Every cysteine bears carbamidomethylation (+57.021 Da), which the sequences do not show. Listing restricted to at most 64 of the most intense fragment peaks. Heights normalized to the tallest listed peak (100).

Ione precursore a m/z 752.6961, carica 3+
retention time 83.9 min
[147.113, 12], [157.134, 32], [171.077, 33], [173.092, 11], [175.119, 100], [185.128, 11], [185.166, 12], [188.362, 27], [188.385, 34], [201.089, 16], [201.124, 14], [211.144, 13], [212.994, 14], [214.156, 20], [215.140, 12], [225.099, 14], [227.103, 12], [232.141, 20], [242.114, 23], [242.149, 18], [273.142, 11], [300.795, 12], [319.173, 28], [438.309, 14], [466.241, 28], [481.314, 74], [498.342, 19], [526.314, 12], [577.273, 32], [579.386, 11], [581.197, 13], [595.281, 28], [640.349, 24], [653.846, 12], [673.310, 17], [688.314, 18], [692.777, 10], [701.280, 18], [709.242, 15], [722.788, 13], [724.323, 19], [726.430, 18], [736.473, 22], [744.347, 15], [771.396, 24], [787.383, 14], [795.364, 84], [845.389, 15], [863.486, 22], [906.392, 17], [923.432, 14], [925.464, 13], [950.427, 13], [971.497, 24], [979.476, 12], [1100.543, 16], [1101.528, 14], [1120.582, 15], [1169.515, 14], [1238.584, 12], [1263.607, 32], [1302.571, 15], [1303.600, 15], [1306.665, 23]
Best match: STAM(+15.99)EETAIWEQHTVTLHR (confidence 0.90)
Modifications: oxidation on M4
Calculated mass: 2255.0641 Da
Error: +1.1 ppm
Cleavages seen: 7 of 18
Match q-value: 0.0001
Protein match: Tight junction protein ZO-1 (Tjp1, A0A0G2K2P5)
Protein's organism: Rattus norvegicus
Measured neutral mass: 2255.066 Da
Order not fixed by the main ion series: S1-M4, E5-I9, E11-Q12, T14-V15, T16-H18
Explained peaks:
[147.113, 12] unassigned, [157.134, 32] unassigned, [171.077, 33] b2-H2O, [173.092, 11] unassigned, [175.119, 100] y1, [185.128, 11] unassigned, [185.166, 12] unassigned, [188.362, 27] unassigned, [188.385, 34] unassigned, [201.089, 16] unassigned, [201.124, 14] unassigned, [211.144, 13] unassigned, [212.994, 14] unassigned, [214.156, 20] unassigned, [215.140, 12] unassigned, [225.099, 14] unassigned, [227.103, 12] unassigned, [232.141, 20] unassigned, [242.114, 23] b3-H2O, [242.149, 18] unassigned, [273.142, 11] unassigned, [300.795, 12] unassigned, [319.173, 28] unassigned, [438.309, 14] unassigned, [466.241, 28] int. QHTV, [481.314, 74] unassigned, [498.342, 19] unassigned, [526.314, 12] y4, [577.273, 32] unassigned, [579.386, 11] unassigned, [581.197, 13] unassigned, [595.281, 28] unassigned, [640.349, 24] unassigned, [653.846, 12] y10++, [673.310, 17] unassigned, [688.314, 18] unassigned, [692.777, 10] unassigned, [701.280, 18] unassigned, [709.242, 15] unassigned, [722.788, 13] unassigned, [724.323, 19] unassigned, [726.430, 18] y6, [736.473, 22] unassigned, [744.347, 15] unassigned, [771.396, 24] unassigned, [787.383, 14] unassigned, [795.364, 84] unassigned, [845.389, 15] unassigned, [863.486, 22] y7, [906.392, 17] unassigned, [923.432, 14] unassigned, [925.464, 13] y15++, [950.427, 13] b9, [971.497, 24] unassigned, [979.476, 12] unassigned, [1100.543, 16] unassigned, [1101.528, 14] unassigned, [1120.582, 15] y9, [1169.515, 14] unassigned, [1238.584, 12] unassigned, [1263.607, 32] unassigned, [1302.571, 15] unassigned, [1303.600, 15] unassigned, [1306.665, 23] y10

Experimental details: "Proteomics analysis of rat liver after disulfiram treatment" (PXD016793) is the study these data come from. Organism: Rattus norvegicus. enzyme=trypsin. The instrument was Q Exactive, and the fragmentation method was HCD.